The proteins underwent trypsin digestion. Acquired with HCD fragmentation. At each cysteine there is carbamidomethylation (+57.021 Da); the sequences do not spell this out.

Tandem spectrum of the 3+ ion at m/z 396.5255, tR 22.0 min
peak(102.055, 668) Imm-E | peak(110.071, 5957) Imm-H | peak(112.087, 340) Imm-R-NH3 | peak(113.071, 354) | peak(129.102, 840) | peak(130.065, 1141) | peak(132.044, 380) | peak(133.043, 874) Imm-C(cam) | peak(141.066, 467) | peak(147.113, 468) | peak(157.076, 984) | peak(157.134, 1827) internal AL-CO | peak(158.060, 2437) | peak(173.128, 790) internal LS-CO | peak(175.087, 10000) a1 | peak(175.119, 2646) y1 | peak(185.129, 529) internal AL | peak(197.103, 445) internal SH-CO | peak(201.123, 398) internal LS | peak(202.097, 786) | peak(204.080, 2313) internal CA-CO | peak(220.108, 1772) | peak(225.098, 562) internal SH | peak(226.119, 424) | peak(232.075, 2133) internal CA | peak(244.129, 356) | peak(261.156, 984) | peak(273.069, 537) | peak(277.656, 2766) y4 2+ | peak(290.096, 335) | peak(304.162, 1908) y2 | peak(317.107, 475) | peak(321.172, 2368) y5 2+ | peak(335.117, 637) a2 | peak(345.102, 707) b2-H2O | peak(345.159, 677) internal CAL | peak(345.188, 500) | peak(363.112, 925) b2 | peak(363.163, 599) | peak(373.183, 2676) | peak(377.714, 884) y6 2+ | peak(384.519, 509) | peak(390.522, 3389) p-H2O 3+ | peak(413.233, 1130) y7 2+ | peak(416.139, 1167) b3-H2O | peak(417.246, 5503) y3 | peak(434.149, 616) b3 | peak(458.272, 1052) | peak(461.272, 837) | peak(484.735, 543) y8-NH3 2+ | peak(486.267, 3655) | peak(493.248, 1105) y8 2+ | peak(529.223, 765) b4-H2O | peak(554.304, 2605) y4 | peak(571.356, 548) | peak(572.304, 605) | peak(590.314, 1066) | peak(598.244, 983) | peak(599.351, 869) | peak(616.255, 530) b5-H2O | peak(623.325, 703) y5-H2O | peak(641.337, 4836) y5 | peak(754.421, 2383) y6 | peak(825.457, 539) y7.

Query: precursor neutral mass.
1186.555 Da. Working: subtract the proton mass 1.00728 from the m/z, then multiply by 3.

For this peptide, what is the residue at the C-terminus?
The residue is arginine (R).

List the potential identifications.
W[+15.9949]CALSHLER
ID confidence: very likely

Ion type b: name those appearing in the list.
b2 and b3.

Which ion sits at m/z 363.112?
m/z 363.112 is labelled b2, which refers to the first 2 residues (WC), charge 1+.

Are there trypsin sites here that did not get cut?
None were missed.

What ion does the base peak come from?
m/z 175.087 corresponds to a1, i.e. the first residue (W), charge 1+, minus CO.